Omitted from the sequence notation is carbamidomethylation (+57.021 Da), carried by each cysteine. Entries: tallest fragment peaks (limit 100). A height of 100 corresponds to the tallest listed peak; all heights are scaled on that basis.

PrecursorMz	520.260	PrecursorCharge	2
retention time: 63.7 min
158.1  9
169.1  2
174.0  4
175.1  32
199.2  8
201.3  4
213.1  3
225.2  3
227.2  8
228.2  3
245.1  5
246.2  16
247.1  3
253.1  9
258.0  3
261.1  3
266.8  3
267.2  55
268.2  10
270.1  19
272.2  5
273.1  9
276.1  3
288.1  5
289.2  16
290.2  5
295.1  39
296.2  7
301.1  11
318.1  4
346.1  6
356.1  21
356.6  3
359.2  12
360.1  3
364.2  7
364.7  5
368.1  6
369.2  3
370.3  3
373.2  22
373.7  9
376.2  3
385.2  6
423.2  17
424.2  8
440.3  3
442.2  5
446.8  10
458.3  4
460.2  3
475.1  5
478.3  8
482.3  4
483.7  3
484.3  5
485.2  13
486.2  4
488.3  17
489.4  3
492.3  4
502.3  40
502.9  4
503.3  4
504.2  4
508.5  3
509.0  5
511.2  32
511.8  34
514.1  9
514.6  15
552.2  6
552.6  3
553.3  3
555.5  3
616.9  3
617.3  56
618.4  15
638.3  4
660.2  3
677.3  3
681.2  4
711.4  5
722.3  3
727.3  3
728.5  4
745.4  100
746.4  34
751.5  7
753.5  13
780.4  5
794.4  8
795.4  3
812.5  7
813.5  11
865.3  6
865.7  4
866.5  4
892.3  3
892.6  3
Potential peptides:
* FFQEELAR (confidence 0.99)
Modified residues: none
Calculated mass: 1038.5134 Da
Matched intensity: 50%
Protein match: NAD(P)-binding domain-containing protein (AB1Y20_003706, A0AB34J5E6)
Observed mass: 1038.505 Da
Residues the ladder does not order: none
Annotation: 158.1 [y1-17], 175.1 [y1], 246.2 [y2], 267.2 [a2], 295.1 [b2], 359.2 [y3], 360.1 [y3 iso1], 373.2 [y6^2], 423.2 [b3], 446.8 [y7^2], 488.3 [y4], 489.4 [y4 iso1], 511.2 [precursor-18^2], 552.2 [b4], 617.3 [y5], 618.4 [y5 iso1], 681.2 [b5], 745.4 [y6], 746.4 [y6 iso1], 794.4 [b6], 795.4 [b6 iso1], 865.3 [b7]

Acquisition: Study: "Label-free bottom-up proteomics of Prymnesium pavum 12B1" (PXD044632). The biological source of the sample is Prymnesium parvum. Conditions of this sample: strain: 12B1; material: lyophilized cell pellet; extract: tryptic peptides (urea/SDS lysate). Proteins were proteolysed with trypsin. Run on Orbitrap Fusion, fragmented with CID. Low-resolution MS/MS; allow 0.5 m/z on fragment masses.